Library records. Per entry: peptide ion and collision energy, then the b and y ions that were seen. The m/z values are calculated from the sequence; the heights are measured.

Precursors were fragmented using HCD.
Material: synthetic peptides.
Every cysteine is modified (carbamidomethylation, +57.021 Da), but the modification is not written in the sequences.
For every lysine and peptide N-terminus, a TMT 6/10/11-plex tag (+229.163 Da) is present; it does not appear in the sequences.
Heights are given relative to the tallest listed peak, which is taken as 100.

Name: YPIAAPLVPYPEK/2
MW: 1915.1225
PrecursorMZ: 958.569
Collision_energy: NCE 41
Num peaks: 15
376.276 42 y1
393.234 75 b1
490.286 17 b2
505.318 6 y2
602.371 100 y3
603.370 39 b3
674.407 41 b4
745.445 30 b5
765.434 13 y4
842.497 3 b6
862.487 43 y5
955.581 8 b7
961.556 4 y6
1054.650 3 b8
1171.692 3 y8

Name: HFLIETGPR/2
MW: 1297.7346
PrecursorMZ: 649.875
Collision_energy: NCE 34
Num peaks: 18
175.119 59 y1
272.172 9 y2
329.193 11 y3
367.229 93 b1
370.736 6 b4^2
430.241 100 y4
435.258 6 b5^2
514.298 44 b2
559.283 13 y5
627.382 57 b3
672.367 19 y6
740.466 30 b4
785.452 35 y7
869.508 39 b5
932.520 69 y8
970.556 6 b6
1027.577 9 b7
1124.630 11 b8

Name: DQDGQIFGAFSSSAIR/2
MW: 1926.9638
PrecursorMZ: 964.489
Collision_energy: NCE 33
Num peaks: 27
175.119 39 y1
288.203 6 y2
345.197 45 b1
359.240 3 y3
446.272 5 y4
473.256 15 b2
533.304 6 y5
588.283 100 b3
620.336 7 y6
645.304 9 b4
767.405 10 y7
773.363 37 b5
838.442 5 y8
886.447 32 b6
895.463 20 y9
1033.515 16 b7
1042.532 25 y10
1090.537 7 b8
1155.616 12 y11
1161.574 12 b9
1283.674 3 y12
1308.642 5 b10
1340.696 41 y13
1395.674 3 b11
1455.723 6 y14
1583.781 6 y15
1640.775 2 b14

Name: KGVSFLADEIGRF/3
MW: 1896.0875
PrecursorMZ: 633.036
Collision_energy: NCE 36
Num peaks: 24
166.086 7 y1
294.218 5 b1^2
322.728 14 b2^2
372.263 29 b3^2
379.209 6 y3
415.779 34 b4^2
489.313 51 b5^2
492.293 27 y4
545.855 38 b6^2
581.373 26 b7^2
621.336 44 y5
638.887 100 b8^2
703.408 70 b9^2
736.362 14 y6
743.518 2 b3
759.950 8 b10^2
788.461 9 b11^2
807.400 26 y7
830.550 2 b4
920.484 13 y8
977.618 2 b5
1067.552 7 y9
1154.584 13 y10
1310.674 6 y12

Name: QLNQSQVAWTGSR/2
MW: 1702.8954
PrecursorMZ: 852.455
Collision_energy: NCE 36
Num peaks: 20
175.119 29 y1
319.172 9 y3
358.229 100 b1
420.220 20 y4
471.313 37 b2
585.356 40 b3
606.299 20 y5
677.337 30 y6
713.414 38 b4
776.405 17 y7
800.446 23 b5
928.505 68 b6
991.496 48 y9
1027.573 49 b7
1098.610 66 b8
1119.554 35 y10
1233.597 74 y11
1284.690 13 b9
1346.681 80 y12
1529.791 20 b12

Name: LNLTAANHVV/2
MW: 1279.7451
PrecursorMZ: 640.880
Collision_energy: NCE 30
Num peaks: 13
217.155 2 y2
343.254 2 b1
354.214 6 y3
457.297 1 b2
468.257 2 y4
532.806 100 b8^2
570.381 2 b3
582.340 41 b9^2
671.429 4 b4
742.466 6 b5
813.503 10 b6
927.546 39 b7
1064.605 2 b8

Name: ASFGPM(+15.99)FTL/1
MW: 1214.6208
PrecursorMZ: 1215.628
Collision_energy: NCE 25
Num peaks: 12
301.207 27 b1
388.239 38 b2
535.308 100 b3
592.329 83 b4
624.306 25 y5
681.328 15 y6
689.382 6 b5
828.396 20 y7
836.417 25 b6
915.428 29 y8
983.486 52 b7
1084.533 55 b8

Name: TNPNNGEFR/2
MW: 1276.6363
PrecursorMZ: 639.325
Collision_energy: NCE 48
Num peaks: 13
175.119 100 y1
322.187 76 y2
331.218 47 b1
445.261 89 b2
451.230 5 y3
508.251 8 y4
622.294 10 y5
656.357 24 b4
736.337 5 y6
770.399 9 b5
827.421 7 b6
833.390 26 y7
1103.532 4 b8

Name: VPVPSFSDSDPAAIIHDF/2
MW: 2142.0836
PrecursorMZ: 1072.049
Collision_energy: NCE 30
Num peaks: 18
329.239 100 b1
418.172 80 y3
426.291 5 b2
525.360 51 b3
531.256 29 y4
644.340 7 y5
709.445 4 b5
715.377 17 y6
809.873 6 y15^2
856.513 6 b6
883.467 41 y8
931.996 6 b16^2
989.510 12 b17^2
1058.572 12 b8
1260.631 45 b10
1499.758 5 b13
1612.842 3 b14
1618.738 3 y15

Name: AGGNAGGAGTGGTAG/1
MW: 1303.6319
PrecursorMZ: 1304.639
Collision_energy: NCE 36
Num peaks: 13
301.207 36 b1
358.229 18 b2
415.250 22 b3
529.293 100 b4
600.330 88 b5
657.352 70 b6
714.373 74 b7
785.410 97 b8
842.432 61 b9
943.479 81 b10
1000.501 43 b11
1057.522 51 b12
1158.570 40 b13

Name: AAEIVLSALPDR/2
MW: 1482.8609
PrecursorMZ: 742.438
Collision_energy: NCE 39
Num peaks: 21
175.119 100 y1
290.146 1 y2
301.207 44 b1
372.244 25 b2
387.199 25 y3
500.283 9 y4
501.287 63 b3
571.320 7 y5
614.371 50 b4
658.352 10 y6
713.440 48 b5
771.436 11 y7
826.524 18 b6
870.504 12 y8
913.556 13 b7
983.588 12 y9
984.593 15 b8
1097.677 6 b9
1112.631 7 y10
1183.668 12 y11
1309.756 6 b11